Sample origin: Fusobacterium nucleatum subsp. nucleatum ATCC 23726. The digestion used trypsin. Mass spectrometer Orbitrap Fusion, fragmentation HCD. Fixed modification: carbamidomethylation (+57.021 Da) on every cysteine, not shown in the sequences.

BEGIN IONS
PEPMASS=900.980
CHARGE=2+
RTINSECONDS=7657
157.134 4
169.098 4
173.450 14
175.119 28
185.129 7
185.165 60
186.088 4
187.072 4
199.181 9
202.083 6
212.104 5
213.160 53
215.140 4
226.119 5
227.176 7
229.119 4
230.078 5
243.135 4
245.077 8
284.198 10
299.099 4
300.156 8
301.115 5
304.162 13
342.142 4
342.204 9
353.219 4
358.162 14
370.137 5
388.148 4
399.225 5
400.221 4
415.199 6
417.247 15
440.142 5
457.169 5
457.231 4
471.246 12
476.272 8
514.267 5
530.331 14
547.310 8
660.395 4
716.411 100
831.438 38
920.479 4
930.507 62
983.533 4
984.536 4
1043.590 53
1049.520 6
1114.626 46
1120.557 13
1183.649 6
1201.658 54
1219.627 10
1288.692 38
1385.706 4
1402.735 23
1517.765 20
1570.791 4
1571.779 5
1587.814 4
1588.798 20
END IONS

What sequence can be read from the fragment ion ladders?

A precursor at m/z 900.980 with charge 2+ means a neutral mass of 1799.945 Da.

y fragments, read from the C-terminus, starting with one water and one proton (19.018):
y1 175.119: +156.101 = R
y2 304.162: +129.043 = E
y3 417.247: +113.085 = L/I
y4 530.331: +113.084 = L/I
y5 716.411: +186.080 = W
y6 831.438: +115.027 = D
y7 930.507: +99.069 = V
y8 1043.590: +113.083 = L/I
y9 1114.626: +71.036 = A
y10 1201.658: +87.032 = S
y11 1288.692: +87.034 = S
y12 1402.735: +114.043 = N
y13 1517.765: +115.030 = tentatively D
y14 1588.798: +71.033 = A
Subtracting the last y ion from MH+: 212.15 = possibly L/I + V (order not shown)

From a start of one proton (1.007), the b ions read from the N-terminal end:
b2 213.160: +212.153 = possibly L/I + V (order not shown)
b3 284.198: +71.038 = A
b4 399.225: +115.027 = tentatively D

Reading, N- to C-terminus: <212.153>A<115.027>NSSALVDWLLER (unresolved stretches are given as masses). I and L are not distinguished.

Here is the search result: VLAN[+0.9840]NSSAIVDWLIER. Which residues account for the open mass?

Gap 212.153 -> VL (212.152)
Gap 115.027 -> N[+0.9840] (115.027)
Its calculated mass is 1799.942 Da, and the precursor gives 1799.945.

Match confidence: 0.99
Fragment assignments: 157.134 int(LA-CO); 175.119 y1; 185.129 int(LA); 185.165 a2; 187.072 int(AN[+0.9840]); 199.181 int(LI-CO); 202.083 int(NS); 213.160 b2; 215.140 int(IE-CO); 227.176 int(LI); 230.078 int(N[+0.9840]N); 243.135 int(IE); 284.198 b3; 300.156 int(LAN[+0.9840]); 301.115 int(AN[+0.9840]N); 304.162 y2; 388.148 int(AN[+0.9840]NS); 399.225 b4; 400.221 y3-NH3; 415.199 int(DWL); 417.247 y3; 514.267 int(IVDW); 530.331 y4; 716.411 y5; 831.438 y6; 930.507 y7; 1043.590 y8; 1114.626 y9; 1183.649 y10-H2O; 1201.658 y10; 1288.692 y11; 1385.706 y12-NH3; 1402.735 y12; 1517.765 y13; 1570.791 y14-H2O; 1571.779 y14-NH3; 1588.798 y14